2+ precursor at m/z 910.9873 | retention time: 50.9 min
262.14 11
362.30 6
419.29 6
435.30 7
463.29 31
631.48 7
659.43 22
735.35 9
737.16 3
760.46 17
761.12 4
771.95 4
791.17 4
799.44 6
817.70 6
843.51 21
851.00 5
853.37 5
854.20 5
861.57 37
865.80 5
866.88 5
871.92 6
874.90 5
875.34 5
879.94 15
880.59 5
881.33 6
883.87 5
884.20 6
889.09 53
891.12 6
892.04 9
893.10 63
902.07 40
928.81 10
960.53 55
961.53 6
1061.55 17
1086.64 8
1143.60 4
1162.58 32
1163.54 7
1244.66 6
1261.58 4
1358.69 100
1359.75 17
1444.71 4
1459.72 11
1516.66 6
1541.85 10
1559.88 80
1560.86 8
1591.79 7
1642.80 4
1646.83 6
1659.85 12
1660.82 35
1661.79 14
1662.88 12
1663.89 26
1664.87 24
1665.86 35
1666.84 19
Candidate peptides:
1) [TMTpro]-GTPVTTPQGTSLDSR - firm
Theoretical neutral mass: 1819.9600 Da
Intensity explained: 56%
Bonds covered: 11 of 14
Source protein: TolB protein (KY5_0227c, A0A291Q171)
Protein's organism: Streptomyces formicae
Observed mass: 1819.960 Da
Order not shown by the fragments: P7-Q8, T10-L12
Matched peaks:
mz,ion
262.14,y2
362.30,b1
435.30,a2
463.29,b2
659.43,b4
735.35,y7
760.46,b5
843.51,b6-H2O
861.57,b6
902.07,precursor-H2O^2
960.53,y9
961.53,y9+i
1061.55,y10
1086.64,b8
1143.60,b9
1162.58,y11
1163.54,y11+i
1261.58,y12
1358.69,y13
1359.75,y13+i
1444.71,b12
1459.72,y14
1541.85,b13-H2O
1559.88,b13
1560.86,b13+i
1646.83,b14

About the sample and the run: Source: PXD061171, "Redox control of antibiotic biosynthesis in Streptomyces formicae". Taxonomy: Streptomyces formicae. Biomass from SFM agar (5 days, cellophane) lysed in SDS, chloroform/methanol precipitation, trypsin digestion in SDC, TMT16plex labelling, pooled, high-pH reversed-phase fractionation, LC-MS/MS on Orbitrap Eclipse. Experimental condition: material: whole-cell biomass; medium: SFM agar; time: 5 days growth. The proteins underwent trypsin digestion. Instrument = Orbitrap Eclipse; fragmentation = CID. Fragments were measured at unit resolution, so match them within 0.5 m/z.